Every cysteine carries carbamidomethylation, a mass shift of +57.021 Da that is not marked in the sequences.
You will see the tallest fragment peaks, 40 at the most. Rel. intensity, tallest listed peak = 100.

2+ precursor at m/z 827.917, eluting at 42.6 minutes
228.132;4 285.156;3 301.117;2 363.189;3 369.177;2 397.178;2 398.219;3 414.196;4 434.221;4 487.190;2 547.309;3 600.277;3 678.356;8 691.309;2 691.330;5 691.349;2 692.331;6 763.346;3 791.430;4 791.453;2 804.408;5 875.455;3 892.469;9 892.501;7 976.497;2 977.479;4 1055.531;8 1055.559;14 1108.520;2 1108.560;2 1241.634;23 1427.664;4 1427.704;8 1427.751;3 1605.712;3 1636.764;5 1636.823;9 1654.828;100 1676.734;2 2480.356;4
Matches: {"INGEWYTIMLATDK": "high, 99%"}
Modifications: none
Explained intensity: 35%
Bond coverage: 10 of 13
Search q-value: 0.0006
From protein: Major urinary protein 20 (Mup20, Q5FW60)
Position in protein: 34-47
Organism: Mus musculus
Precursor neutral mass: 1653.819 Da
Peak identities: y3 at 363.189; y4 at 434.221; y5 at 547.309; y6 at 678.356; y7 at 791.430; y8 at 892.469; y9 at 1055.531; y10 at 1241.634; y12 at 1427.704; b2 at 228.132; b3 at 285.156; b4 at 414.196; b5 at 600.277; b6 at 763.346; b8 at 977.479; b9 at 1108.520; y8-NH3 at 875.455; b4-NH3 at 397.178; NGE internal at 301.117

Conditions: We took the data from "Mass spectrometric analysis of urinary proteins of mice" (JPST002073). Species: Mus musculus. Protease for the digest: trypsin. Measured on TripleTOF 5600.